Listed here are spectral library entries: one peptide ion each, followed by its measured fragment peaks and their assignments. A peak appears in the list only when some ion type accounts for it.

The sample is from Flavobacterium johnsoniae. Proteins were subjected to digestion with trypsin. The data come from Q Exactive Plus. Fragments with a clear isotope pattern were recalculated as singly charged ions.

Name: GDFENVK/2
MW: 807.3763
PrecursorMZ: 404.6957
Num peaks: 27
72.081 198 immonium V
84.045 62 immonium E-H2O
84.081 148 immonium K-NH3
87.056 28 immonium N
88.040 67 immonium D
120.081 999 immonium F
129.102 179 y1-H2O
130.086 170 y1-NH3
145.061 421 a2
147.113 318 y1
173.056 383 b2
186.123 80 internal NV-CO
214.119 27 internal NV
235.107 201 internal DF-CO
244.093 74 internal EN
246.181 109 y2
249.123 73 internal FE-CO
263.102 26 internal DF
277.118 143 internal FE
309.667 19 y5-H2O²⁺
343.197 53 y3-NH3
360.224 319 y3
391.160 221 internal FEN
471.256 231 y4-H2O
489.267 555 y4
618.326 21 y5-H2O
636.335 905 y5
Conf.: 0.99